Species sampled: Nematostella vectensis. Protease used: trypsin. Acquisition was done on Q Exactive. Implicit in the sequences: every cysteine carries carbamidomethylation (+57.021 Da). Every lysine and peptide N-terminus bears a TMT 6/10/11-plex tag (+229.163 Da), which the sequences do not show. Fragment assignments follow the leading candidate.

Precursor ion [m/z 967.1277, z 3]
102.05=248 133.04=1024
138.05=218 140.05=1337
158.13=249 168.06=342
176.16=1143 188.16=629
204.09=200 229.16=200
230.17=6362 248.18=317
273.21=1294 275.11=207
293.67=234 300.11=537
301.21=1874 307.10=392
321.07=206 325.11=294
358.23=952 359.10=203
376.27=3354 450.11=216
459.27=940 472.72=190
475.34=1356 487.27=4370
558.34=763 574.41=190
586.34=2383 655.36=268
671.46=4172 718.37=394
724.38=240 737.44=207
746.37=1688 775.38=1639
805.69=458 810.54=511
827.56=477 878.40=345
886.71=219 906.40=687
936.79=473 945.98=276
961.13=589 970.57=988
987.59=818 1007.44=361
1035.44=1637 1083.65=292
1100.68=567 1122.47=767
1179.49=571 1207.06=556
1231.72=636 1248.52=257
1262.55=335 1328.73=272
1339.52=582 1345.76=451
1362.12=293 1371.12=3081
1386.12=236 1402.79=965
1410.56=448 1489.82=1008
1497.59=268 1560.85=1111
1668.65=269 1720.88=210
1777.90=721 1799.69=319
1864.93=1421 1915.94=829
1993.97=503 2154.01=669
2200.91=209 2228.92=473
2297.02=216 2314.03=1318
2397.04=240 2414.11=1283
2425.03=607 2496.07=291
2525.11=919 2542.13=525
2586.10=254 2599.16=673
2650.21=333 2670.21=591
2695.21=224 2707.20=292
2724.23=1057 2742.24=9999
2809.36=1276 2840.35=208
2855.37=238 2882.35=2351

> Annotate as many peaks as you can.
tag ion = 230.17, b3 = 487.27, y4 = 671.46, y1 = 376.27, b4 = 586.34, b1 = 301.21, b5 = 746.37, b7 = 1035.44, y15 = 1864.93, y2 = 475.34, y18 = 2314.03, a1 = 273.21, y12 = 1560.85, imm C(cam) = 133.04, y11 = 1489.82, y6-NH3 = 970.57, y10 = 1402.79, b2 = 358.23, a3 = 459.27, y20-NH3 = 2525.11, y6 = 987.59, b8 = 1122.47, a4 = 558.34, y14 = 1777.90, b6 = 906.40, y21 = 2599.16, y17 = 2154.01, y8 = 1231.72, b20 = 2425.03, p-H2O^3+ = 961.13, b10 = 1339.52, b9 = 1179.49, y7 = 1100.68, y19^2+ = 1207.06, y20 = 2542.13, y5-NH3 = 810.54, y16 = 1993.97, y5 = 827.56, b18 = 2228.92, y9 = 1345.76, b11 = 1410.56, a5 = 718.37, a7 = 1007.44, a6 = 878.40, b21^2+ = 1262.55, b15 = 1799.69, y7-NH3 = 1083.65, y9-NH3 = 1328.73, b14 = 1668.65, b12 = 1497.59, imm E = 102.05, a20 = 2397.04, internal-CCE = 450.11, y18-NH3 = 2297.02, y13 = 1720.88, a18 = 2200.91, internal-CC = 321.07, y3 = 574.41

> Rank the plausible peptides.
{"AGEVCCESGCASGNMICRPVVK": "99%"}

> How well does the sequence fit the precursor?
Error -2.5 ppm vs. calculated m/z 967.1301.

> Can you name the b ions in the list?
b1, b2, b3, b4, b5, b6, b7, b8, b9, b10, b11, b12, b14, b15, b18, b20 and b21.

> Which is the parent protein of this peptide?
Uncharacterized protein (NEMVEDRAFT_v1g207973, A7S7G4), residues 42 to 63.

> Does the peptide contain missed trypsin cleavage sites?
Zero.